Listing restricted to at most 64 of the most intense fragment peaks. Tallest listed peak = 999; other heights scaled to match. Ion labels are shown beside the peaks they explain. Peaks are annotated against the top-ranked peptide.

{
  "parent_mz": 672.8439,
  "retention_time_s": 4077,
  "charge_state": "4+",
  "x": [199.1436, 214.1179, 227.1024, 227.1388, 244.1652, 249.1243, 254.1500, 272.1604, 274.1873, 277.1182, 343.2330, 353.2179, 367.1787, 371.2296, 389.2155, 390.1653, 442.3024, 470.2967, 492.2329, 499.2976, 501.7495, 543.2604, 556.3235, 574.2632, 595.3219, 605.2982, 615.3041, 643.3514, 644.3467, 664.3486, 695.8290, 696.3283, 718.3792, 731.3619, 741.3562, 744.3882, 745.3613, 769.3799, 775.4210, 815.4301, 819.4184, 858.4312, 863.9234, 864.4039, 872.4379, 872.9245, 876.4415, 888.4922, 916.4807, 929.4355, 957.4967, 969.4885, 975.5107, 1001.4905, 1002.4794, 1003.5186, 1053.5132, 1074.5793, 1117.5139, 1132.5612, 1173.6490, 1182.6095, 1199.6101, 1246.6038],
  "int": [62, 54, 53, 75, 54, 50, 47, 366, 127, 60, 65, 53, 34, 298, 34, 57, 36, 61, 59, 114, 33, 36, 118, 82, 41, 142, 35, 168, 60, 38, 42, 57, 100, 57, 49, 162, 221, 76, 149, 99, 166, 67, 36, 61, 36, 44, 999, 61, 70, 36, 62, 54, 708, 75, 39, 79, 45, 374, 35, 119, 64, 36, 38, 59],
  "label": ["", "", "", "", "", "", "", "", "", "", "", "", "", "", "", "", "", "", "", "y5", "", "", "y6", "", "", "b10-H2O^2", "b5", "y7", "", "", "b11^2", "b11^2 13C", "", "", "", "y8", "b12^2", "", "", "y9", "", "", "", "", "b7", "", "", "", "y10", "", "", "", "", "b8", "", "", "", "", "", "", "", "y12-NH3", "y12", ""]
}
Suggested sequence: REESLEKEPEYVPWTATSGPGGIR
Match probability: 90%
Also possible: none close
Mods: none
Elemental formula: C118H182N32O40
Theoretical neutral mass: 2687.3191 Da
Precursor error: +10.2 ppm
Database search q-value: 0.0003
Protein: Nuclear pore complex protein Nup133 (NUP133, Q8WUM0)
Species: Homo sapiens
Stretches of unproven order: R1-L5, E6-K7, P9-Y11, P13-W14, P20-R24

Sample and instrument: Sample organism: Homo sapiens. Sample details: material: cells; extract: anti-Flag immunoprecipitation. Protease: trypsin. Tandem mass spectra were obtained on Q Exactive HF by means of HCD fragmentation.